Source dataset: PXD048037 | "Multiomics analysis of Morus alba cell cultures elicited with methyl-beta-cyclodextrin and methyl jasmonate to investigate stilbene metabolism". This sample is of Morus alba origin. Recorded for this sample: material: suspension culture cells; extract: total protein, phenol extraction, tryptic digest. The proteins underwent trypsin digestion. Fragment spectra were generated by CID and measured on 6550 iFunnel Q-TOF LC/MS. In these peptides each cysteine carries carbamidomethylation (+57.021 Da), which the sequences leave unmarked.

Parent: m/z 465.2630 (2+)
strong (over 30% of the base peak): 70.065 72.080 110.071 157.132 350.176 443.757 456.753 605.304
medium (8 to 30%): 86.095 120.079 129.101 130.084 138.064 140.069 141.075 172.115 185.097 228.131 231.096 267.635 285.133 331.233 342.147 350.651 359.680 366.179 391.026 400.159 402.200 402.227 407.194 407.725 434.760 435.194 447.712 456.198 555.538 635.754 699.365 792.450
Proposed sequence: unidentified